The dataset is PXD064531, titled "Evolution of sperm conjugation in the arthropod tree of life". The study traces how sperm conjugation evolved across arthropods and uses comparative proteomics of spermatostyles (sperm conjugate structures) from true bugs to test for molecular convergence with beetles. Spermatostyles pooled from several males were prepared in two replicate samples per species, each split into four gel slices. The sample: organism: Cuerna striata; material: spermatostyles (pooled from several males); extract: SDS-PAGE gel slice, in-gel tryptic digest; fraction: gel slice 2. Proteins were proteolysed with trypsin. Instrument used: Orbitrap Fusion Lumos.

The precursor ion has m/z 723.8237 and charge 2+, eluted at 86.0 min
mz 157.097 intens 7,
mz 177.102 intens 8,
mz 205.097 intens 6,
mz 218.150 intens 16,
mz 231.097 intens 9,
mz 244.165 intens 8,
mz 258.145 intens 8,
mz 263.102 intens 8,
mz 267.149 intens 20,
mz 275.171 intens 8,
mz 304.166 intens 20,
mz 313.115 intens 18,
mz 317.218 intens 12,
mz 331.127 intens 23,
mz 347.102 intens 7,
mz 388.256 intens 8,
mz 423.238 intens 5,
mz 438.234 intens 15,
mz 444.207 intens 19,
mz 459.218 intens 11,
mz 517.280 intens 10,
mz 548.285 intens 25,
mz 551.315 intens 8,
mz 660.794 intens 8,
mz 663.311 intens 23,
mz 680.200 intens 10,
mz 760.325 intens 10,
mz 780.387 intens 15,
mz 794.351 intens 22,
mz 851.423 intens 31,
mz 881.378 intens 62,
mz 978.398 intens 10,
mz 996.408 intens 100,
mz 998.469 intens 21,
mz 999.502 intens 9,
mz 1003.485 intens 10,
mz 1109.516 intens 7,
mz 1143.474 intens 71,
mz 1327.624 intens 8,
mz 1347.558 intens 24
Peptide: VGFFDSMDC[Carbamidomethyl]AVAK
Posterior probability: 0.99
Competing matches: none
Modifications: carbamidomethylation on C9
Monoisotopic mass: 1445.6319 Da
Precursor error: +0.6 ppm
Cleavages seen: 11 of 12
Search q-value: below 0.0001
Peak identities: 157.097 = b2 | 177.102 = internal GF-CO | 205.097 = internal GF | 218.150 = y2 | 263.102 = internal FD | 304.166 = b3 | 317.218 = y3 | 347.102 = internal DC[Carbamidomethyl]A | 388.256 = y4 | 548.285 = y5 | 663.311 = y6 | 794.351 = y7 | 881.378 = y8 | 978.398 = y9-H2O | 996.408 = y9 | 1143.474 = y10 | 1347.558 = y12